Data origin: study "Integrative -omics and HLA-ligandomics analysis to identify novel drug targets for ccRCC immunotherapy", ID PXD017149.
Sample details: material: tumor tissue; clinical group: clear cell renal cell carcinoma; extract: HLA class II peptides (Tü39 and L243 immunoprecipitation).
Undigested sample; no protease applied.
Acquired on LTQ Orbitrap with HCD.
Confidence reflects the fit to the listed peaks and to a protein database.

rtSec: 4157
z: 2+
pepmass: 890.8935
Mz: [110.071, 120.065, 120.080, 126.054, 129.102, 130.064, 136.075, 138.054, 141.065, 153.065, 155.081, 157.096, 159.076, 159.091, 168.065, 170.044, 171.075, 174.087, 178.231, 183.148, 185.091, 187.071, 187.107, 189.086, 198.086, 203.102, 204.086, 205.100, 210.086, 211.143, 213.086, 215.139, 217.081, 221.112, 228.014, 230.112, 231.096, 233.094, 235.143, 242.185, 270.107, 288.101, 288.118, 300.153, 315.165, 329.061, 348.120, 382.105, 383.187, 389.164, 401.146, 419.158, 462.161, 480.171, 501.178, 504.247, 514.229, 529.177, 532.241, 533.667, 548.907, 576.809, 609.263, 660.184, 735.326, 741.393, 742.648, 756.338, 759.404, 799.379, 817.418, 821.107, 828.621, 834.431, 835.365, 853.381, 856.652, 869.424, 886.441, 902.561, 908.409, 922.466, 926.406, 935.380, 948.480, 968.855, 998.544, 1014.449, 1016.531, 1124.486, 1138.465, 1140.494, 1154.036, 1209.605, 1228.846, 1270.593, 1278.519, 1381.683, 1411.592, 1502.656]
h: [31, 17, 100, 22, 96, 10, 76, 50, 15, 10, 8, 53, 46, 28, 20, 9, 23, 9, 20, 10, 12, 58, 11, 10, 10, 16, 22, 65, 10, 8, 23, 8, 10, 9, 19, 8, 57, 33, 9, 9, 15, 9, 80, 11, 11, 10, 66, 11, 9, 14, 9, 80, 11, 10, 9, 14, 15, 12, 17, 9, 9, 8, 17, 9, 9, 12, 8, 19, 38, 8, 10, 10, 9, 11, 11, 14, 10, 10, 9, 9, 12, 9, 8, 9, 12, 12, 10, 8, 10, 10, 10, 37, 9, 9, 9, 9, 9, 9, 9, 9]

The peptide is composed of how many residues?
Residue count: 16.

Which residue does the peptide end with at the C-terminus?
T = threonine.

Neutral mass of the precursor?
Subtract 1.00728 from the m/z and multiply the result by 2: 1779.772 Da.

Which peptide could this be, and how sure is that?
TMDAIKVYCDFSTGET (99%)

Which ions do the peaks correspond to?
120.065 [y1], 233.094 [b2], 348.120 [b3], 419.158 [b4], 532.241 [b5], 759.404 [b7], 922.466 [b8], 1140.494 [b10], 231.096 [y2-H2O], 288.118 [y3-H2O], 389.164 [y4-H2O], 401.146 [b4-H2O], 514.229 [b5-H2O], 741.393 [b7-H2O], 205.100 [a2], 504.247 [a5], 300.153 [internal-DAI], 382.105 [internal-YCD], 529.177 [internal-YCDF], 120.080 [F immonium], 136.075 [Y immonium]

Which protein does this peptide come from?
Collagen alpha-2(I) chain (COL1A2, P08123), residues 1187 to 1202.

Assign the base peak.
m/z 120.080: F immonium, the immonium ion of phenylalanine.

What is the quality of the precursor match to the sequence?
We calculate m/z 890.8920, so the error is +1.6 ppm.